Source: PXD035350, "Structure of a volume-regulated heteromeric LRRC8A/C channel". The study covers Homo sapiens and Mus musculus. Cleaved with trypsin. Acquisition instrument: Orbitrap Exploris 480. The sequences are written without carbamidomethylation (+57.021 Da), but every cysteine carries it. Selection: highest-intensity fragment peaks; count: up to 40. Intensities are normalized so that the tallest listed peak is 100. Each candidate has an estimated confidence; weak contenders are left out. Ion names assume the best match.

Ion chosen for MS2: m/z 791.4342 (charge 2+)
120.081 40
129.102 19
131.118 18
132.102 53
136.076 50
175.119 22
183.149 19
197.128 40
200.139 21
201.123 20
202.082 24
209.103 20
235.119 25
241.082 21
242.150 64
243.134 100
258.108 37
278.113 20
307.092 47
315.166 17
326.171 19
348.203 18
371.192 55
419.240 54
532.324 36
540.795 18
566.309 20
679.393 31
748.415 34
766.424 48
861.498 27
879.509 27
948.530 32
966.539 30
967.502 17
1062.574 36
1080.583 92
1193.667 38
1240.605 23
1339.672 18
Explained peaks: 132.102 = y1+ +L, 348.203 = b3+ +IPH, 419.240 = b4+ +A, 532.324 = b5+ +I, 679.393 = b6+ +F, 766.424 = b7+ +S, 879.509 = b8+ +L, 966.539 = b9+ +S, 1080.583 = b10+ +N, 540.795 = b10++, 1193.667 = b11+ +L, 243.134 = y2-H2O+, 371.192 = y3-H2O+, 748.415 = b7-H2O+, 861.498 = b8-H2O+, 948.530 = b9-H2O+, 1062.574 = b10-H2O+, 183.149 = a2+, 201.123 = int SL, 202.082 = int SN, 209.103 = int HA, 235.119 = int PH, 242.150 = int LQ, 258.108 = int QE, 315.166 = int LSN, 566.309 = int PHAIF, 120.081 = immonium F
What it could be:
1) IPHAIFSLSNLQEL [near certain, 99%]
Chemical formula: C73H116N18O21; Error: -1.5 ppm; Cleavages seen: 10 of 13; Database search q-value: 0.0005; Precursor neutral mass: 1580.854 Da; Stretches of unproven order: I1-H3, Q12-E13